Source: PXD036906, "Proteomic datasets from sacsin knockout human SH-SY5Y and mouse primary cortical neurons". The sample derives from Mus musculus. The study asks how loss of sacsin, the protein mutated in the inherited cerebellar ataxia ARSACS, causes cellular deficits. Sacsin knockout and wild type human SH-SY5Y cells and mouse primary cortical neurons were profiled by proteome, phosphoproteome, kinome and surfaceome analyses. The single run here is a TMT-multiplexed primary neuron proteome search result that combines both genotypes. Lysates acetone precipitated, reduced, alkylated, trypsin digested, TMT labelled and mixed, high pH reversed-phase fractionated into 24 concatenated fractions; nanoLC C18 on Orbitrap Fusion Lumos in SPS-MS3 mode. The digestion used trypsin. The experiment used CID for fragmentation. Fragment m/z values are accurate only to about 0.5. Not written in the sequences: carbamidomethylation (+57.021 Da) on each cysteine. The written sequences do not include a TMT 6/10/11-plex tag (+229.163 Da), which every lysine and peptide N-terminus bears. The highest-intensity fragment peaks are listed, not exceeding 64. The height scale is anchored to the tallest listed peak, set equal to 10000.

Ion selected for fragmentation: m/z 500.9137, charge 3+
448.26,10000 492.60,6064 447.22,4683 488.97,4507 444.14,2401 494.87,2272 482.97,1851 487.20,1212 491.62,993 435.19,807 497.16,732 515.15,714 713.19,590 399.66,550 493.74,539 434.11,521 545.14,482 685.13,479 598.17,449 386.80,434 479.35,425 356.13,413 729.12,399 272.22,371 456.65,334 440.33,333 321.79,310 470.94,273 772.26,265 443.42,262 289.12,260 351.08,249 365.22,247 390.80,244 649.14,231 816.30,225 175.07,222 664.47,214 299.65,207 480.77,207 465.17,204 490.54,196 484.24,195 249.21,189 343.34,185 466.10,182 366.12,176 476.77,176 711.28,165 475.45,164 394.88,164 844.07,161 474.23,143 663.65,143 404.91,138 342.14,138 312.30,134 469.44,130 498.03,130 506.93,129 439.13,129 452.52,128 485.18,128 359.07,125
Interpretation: EEGPSSSTGQHR (0.90)
PTMs: only the fixed ones
Elemental formula: C57[13C]4H98N19[15N]O24
Monoisotopic mass: 1499.7167 Da
Precursor mass error: +1.7 ppm
Share of listed intensity explained: 11%
Bonds covered: 6 of 11
Order not shown by the fragments: E1-G3, P4-S5, G9-H11
Annotation:
448.26,10000(unassigned) 492.60,6064(unassigned) 447.22,4683(unassigned) 488.97,4507(unassigned) 444.14,2401(unassigned) 494.87,2272(precursor-H2O^3) 482.97,1851(unassigned) 487.20,1212(unassigned) 491.62,993(unassigned) 435.19,807(unassigned) 497.16,732(y4) 515.15,714(unassigned) 713.19,590(unassigned) 399.66,550(unassigned) 493.74,539(unassigned) 434.11,521(unassigned) 545.14,482(b3) 685.13,479(y6) 598.17,449(y5) 386.80,434(y7^2) 479.35,425(unassigned) 356.13,413(unassigned) 729.12,399(unassigned) 272.22,371(unassigned) 456.65,334(unassigned) 440.33,333(unassigned) 321.79,310(unassigned) 470.94,273(unassigned) 772.26,265(y7) 443.42,262(unassigned) 289.12,260(unassigned) 351.08,249(unassigned) 365.22,247(unassigned) 390.80,244(unassigned) 649.14,231(unassigned) 816.30,225(b6) 175.07,222(y1) 664.47,214(unassigned) 299.65,207(unassigned) 480.77,207(unassigned) 465.17,204(unassigned) 490.54,196(unassigned) 484.24,195(unassigned) 249.21,189(unassigned) 343.34,185(unassigned) 466.10,182(unassigned) 366.12,176(unassigned) 476.77,176(unassigned) 711.28,165(unassigned) 475.45,164(unassigned) 394.88,164(unassigned) 844.07,161(unassigned) 474.23,143(unassigned) 663.65,143(unassigned) 404.91,138(unassigned) 342.14,138(unassigned) 312.30,134(unassigned) 469.44,130(unassigned) 498.03,130(y4 iso1) 506.93,129(unassigned) 439.13,129(unassigned) 452.52,128(unassigned) 485.18,128(unassigned) 359.07,125(unassigned)